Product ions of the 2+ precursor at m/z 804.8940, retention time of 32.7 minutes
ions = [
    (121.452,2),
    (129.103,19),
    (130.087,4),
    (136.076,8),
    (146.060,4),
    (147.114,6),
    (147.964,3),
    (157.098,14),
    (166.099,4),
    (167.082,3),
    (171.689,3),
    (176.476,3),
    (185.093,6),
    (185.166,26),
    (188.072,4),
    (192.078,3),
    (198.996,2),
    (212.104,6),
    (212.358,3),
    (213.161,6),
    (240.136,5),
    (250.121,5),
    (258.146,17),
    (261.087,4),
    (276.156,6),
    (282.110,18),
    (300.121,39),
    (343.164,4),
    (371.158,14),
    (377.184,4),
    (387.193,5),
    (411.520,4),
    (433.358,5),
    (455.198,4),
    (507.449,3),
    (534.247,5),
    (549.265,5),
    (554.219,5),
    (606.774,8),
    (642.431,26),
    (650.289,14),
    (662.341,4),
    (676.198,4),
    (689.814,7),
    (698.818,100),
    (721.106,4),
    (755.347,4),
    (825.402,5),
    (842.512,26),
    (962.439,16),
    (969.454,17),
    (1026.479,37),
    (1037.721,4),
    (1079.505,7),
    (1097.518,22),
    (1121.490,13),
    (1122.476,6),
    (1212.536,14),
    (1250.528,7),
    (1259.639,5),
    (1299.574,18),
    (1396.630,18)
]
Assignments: 698.818 -> y13^2, 300.121 -> internal PSD, 1026.479 -> y9, 185.166 -> a2, 1097.518 -> y10, 129.103 -> y1-H2O, 1299.574 -> y12, 282.110 -> internal PSD-H2O, 1396.630 -> y13, 969.454 -> y8, 258.146 -> y2-H2O, 371.158 -> internal PSDA, 1212.536 -> y11, 157.098 -> internal PS-CO, 650.289 -> y12^2, 136.076 -> imm. Y, 606.774 -> y11^2, 689.814 -> y13-H2O^2, 1079.505 -> y10-H2O, 147.114 -> y1, 185.093 -> internal PS, 213.161 -> b2, 276.156 -> y2, 534.247 -> y4, 387.193 -> y3-H2O, 549.265 -> y10^2, 825.402 -> y6, 755.347 -> y14^2, 662.341 -> y5, 130.087 -> y1-NH3, 167.082 -> internal PS-H2O
Hits:
#1 VLPSDAGGSYKEEEK 0.99
Chemical formula: C69H109N17O27; Calculated mass: 1607.7679 Da; From protein: Zinc finger and BTB domain-containing protein 39 (ZBTB39, O15060); Protein's organism: Homo sapiens; Precursor neutral mass: 1607.773 Da; Order not fixed by the main ion series: G8-S9

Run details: The sample derives from Homo sapiens. Ion dissociation was performed by HCD.